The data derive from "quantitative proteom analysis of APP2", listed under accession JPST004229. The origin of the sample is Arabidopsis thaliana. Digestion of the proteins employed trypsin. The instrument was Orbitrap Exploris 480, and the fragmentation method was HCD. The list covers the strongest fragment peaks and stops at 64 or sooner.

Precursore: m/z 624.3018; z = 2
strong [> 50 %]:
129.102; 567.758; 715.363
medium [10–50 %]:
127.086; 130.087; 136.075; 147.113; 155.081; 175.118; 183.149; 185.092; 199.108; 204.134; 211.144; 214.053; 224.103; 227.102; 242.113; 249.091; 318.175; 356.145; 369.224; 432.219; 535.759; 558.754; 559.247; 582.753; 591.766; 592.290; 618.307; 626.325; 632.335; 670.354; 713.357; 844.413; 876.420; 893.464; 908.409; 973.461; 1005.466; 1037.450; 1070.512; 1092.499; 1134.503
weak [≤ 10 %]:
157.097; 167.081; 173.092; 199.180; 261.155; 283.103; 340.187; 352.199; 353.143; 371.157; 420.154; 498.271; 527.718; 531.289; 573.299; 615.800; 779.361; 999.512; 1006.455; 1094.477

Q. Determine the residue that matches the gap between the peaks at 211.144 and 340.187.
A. Gap of 129.043 observed, consistent with residue mass 129.043 for glutamate (E).

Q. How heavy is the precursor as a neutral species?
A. By the relation M = (m/z − 1.00728) × 2, M is 1246.589 Da.

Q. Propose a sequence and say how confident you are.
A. LPEEM(ox)TVNGGGK
Certainty: confident, 99%

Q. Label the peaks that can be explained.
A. y1-H2O+ = 129.102 | y1-NH3+ = 130.087 | y1+ = 147.113 | a2+ = 183.149 | y2+ = 204.134 | b2+ = 211.144 | y3+ = 261.155 | y4+ = 318.175 | b3+ = 340.187 | int PEE = 356.145 | y5+ = 432.219 | y6+ = 531.289 | y11-CH4SO++ = 535.759 | y11-H2O++ = 558.754 | y11-NH3++ = 559.247 | y11++ = 567.758 | y7+ = 632.335 | y8+ = 779.361 | y9-CH4SO+ = 844.413 | y9+ = 908.409 | y10-CH4SO+ = 973.461 | y10+ = 1037.450 | y11-CH4SO+ = 1070.512 | y11+ = 1134.503
Probable co-eluting peptide: GPSEYSQEPPR, 2+, precursor 623.79. Ions: b2+ = 155.081 | y1+ = 175.118 | b3+ = 242.113 | y3+ = 369.224 | b4+ = 371.157 | y5+ = 626.325 | y6+ = 713.357 | y7+ = 876.420 | y8+ = 1005.466 | y9+ = 1092.499